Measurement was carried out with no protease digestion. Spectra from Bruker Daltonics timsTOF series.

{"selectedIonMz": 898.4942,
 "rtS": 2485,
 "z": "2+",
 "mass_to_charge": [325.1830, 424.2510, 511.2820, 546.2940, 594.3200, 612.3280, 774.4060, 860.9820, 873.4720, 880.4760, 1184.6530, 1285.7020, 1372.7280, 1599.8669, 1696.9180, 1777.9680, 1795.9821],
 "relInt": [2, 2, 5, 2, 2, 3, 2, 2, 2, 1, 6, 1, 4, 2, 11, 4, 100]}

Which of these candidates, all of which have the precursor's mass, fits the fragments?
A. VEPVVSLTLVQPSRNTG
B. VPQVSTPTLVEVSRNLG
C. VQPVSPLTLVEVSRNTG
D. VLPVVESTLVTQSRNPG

VPQVSTPTLVEVSRNLG (B). Count of matched b and y ions: 2 for A, 13 for B, 7 for C and 2 for D.

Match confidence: near certain
Explained peaks:
- 546.29: y5
- 774.41: y7
- 873.47: y8
- 1184.65: y11
- 1285.70: y12
- 1372.73: y13
- 1599.87: y15
- 1696.92: y16
- 325.18: b3
- 424.25: b4
- 511.28: b5
- 612.33: b6
- 860.98: b16^2
- 594.32: b6-H2O
- 1795.98: p